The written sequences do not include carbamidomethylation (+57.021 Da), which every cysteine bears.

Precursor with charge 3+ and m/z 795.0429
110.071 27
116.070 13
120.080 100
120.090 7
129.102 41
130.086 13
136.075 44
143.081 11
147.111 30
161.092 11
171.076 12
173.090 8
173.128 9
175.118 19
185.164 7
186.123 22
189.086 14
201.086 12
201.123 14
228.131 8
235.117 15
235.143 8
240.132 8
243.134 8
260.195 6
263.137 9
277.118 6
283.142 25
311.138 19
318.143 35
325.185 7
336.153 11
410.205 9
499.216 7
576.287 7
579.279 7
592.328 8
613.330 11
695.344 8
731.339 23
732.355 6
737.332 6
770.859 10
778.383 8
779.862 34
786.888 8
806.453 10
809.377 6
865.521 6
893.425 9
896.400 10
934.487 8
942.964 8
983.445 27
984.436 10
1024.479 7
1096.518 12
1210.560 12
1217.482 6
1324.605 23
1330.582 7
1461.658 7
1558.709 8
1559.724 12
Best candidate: STFYVLNPHNNLSSTEEQFR [99%]
Theoretical neutral mass: 2382.1240 Da
Mass error: -7.2 ppm
Bond coverage: 14 of 19
Neutral mass: 2382.107 Da
Assigned peaks: 110.071 = imm(H), 120.080 = imm(F), 136.075 = imm(Y), 161.092 = a(2), 171.076 = b(2)-18, 173.128 = internal-LS-28, 175.118 = y(1), 189.086 = b(2), 201.123 = internal-LS, 228.131 = internal-LN, 235.117 = internal-PH, 235.143 = internal-YV-28, 263.137 = internal-YV, 283.142 = internal-FY-28, 311.138 = internal-FY, 318.143 = b(3)-18, 325.185 = internal-LNP, 336.153 = b(3), 410.205 = internal-FYV, 499.216 = b(4), 576.287 = internal-PHNNL, 579.279 = y(4), 731.339 = y(12)(2+), 732.355 = y(18)(3+), 770.859 = y(13)-18(2+), 779.862 = y(13)(2+), 809.377 = y(6), 893.425 = y(15)(2+), 896.400 = y(7), 942.964 = y(16)(2+), 983.445 = y(8), 1024.479 = y(17)(2+), 1096.518 = y(9), 1210.560 = y(10), 1324.605 = y(11), 1461.658 = y(12), 1558.709 = y(13), 1559.724 = y(13) 13C

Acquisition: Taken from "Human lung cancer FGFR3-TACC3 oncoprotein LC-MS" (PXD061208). The sample analysed here came from Homo sapiens. The sample: strain: A549; material: cell lysate immunoprecipitate; genotype: FGFR3 overexpression; extract: anti-FLAG immunoprecipitation. Proteolytic enzyme: trypsin. Spectra were recorded on Orbitrap Exploris 480 using HCD fragmentation.